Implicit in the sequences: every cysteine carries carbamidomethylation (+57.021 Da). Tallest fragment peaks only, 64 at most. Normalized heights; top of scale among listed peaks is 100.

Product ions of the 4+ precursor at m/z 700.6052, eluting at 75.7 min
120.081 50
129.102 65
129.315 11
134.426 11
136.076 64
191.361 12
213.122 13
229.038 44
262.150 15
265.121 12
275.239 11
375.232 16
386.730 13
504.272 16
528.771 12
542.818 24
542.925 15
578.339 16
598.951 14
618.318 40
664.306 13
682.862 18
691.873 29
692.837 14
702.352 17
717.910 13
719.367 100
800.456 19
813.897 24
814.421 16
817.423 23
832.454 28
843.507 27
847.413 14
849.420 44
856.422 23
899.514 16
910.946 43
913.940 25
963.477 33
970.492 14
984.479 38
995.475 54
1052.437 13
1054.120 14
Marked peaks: 262.150 y2 +SR; 375.232 y3 +L; 504.272 y4 +E; 618.318 y5 +N; 719.367 y6 +T; 832.454 y7 +L; 800.456 b7; 899.514 b8 +V; 910.946 b15 2+; 984.479 b16 2+ +F; 120.081 imm. F; 136.076 imm. Y
Leading candidate: KEKETLAVNYEKEEEFLTNELSR
Estimated confidence: 90%
Modifications: none; Formula: C122H195N31O44; Calculated mass: 2798.3974 Da; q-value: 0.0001; Protein: Coiled-coil domain-containing protein 6 (CCDC6, Q16204); Precursor neutral mass: 2798.392 Da; Order not fixed by the main ion series: K1-A7, N9-E15, S22-R23

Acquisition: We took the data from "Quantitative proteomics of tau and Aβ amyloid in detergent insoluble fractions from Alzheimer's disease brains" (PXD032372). The biological material was derived from Homo sapiens. Sample details: material: frontal cortex; clinical group: Alzheimer's disease. Proteins were proteolysed with Lys-N. Tandem mass spectra were obtained on Orbitrap Eclipse by means of HCD fragmentation.